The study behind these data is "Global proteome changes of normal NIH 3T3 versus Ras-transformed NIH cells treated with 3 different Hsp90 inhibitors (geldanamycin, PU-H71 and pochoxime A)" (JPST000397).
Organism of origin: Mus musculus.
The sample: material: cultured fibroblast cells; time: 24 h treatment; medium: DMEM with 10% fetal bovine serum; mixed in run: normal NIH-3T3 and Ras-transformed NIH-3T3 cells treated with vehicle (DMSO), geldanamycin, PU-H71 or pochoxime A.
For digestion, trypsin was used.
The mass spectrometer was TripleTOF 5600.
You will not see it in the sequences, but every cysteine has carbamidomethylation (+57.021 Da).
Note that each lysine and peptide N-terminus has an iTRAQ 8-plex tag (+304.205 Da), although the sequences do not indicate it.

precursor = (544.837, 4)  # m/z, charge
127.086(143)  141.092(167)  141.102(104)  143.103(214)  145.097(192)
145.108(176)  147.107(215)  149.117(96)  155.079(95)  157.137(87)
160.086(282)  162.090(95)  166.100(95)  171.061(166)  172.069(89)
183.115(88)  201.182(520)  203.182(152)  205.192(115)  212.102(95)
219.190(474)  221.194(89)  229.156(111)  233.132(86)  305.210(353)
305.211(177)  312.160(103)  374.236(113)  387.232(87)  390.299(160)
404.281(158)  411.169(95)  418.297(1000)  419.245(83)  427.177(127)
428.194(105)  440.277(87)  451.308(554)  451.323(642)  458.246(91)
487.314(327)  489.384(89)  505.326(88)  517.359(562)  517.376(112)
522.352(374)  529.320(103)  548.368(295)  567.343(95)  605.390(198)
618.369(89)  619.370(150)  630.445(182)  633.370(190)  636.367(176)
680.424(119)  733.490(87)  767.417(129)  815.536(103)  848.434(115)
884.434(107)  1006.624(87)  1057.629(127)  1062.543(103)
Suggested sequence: IVLQGNQLAALTQAK (0.99)
Molecular formula: C83[13C]14H170N26[15N]2O27 | Theoretical neutral mass: 2175.3201 Da | Share of listed intensity explained: 29% | Bonds covered: 8 of 14 | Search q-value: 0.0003 | Residues the ladder does not order: Q4-G5, N6-Q7, A9-Q13
Fragment assignments: {"y1": 451.323, "y2": 522.352, "y7": 1006.624, "b1": 418.297, "b2": 517.359, "b3": 630.445, "b5": 815.536, "b7": 1057.629, "y2-NH3": 505.326, "a1": 390.299, "tag ion": 305.211}